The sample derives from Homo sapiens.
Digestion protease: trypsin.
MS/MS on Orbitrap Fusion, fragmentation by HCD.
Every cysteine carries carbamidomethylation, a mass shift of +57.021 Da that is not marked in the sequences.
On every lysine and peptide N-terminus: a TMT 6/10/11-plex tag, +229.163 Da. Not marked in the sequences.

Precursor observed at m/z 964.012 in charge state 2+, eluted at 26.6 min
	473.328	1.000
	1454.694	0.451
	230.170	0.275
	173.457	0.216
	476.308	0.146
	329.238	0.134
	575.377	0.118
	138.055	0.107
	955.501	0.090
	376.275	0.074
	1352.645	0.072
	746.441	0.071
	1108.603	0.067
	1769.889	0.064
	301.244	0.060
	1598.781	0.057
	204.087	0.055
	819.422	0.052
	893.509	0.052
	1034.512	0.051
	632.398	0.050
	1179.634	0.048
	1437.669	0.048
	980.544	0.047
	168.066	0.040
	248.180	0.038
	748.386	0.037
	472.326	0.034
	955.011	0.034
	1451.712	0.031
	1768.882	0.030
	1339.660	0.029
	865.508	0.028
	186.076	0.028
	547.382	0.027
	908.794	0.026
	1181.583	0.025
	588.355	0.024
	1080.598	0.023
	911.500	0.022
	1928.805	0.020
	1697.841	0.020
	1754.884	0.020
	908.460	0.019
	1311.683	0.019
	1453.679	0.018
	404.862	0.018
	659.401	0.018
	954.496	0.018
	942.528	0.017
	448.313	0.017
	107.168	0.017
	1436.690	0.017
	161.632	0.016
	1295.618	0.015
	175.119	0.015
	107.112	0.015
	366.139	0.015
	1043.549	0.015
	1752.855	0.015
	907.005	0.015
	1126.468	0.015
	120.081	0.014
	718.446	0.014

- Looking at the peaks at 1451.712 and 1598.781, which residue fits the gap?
  The gap amounts to 147.069; the matching residue is phenylalanine (F) at residue mass 147.068.

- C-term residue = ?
  Lysine (K).

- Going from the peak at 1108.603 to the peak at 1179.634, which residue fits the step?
  Between the peaks lies a gap of 71.031, matching alanine (A), for which the residue mass is 71.037.

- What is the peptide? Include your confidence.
  VFVGNFSQACDPK
Certainty: 99%

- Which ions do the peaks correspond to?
  imm(F) at 120.081, cleaved tag at 230.170, a1 at 301.244, b1 at 329.238, y1 at 376.275, a2 at 448.313, y2 at 473.328, b2 at 476.308, a3 at 547.382, b3 at 575.377, y3 at 588.355, b4 at 632.398, a5 at 718.446, b5 at 746.441, y4 at 748.386, y5 at 819.422, a6 at 865.508, b6 at 893.509, prec-H2O(2+) at 955.011, prec-NH3(2+) at 955.501, b7 at 980.544, y7 at 1034.512, a8 at 1080.598, b8 at 1108.603, b9 at 1179.634, y8 at 1181.583, y9 at 1295.618, b10 at 1339.660, y10 at 1352.645, b11-H2O at 1436.690, b11-NH3 at 1437.669, y11 at 1451.712, b11 at 1454.694, y12 at 1598.781

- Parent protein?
  Serine/threonine/tyrosine-interacting-like protein 1 (STYXL1, Q9Y6J8), residues 168 to 180.

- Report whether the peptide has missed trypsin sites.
  It has none.

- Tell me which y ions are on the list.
  y1, y2, y3, y4, y5, y7, y8, y9, y10, y11 and y12.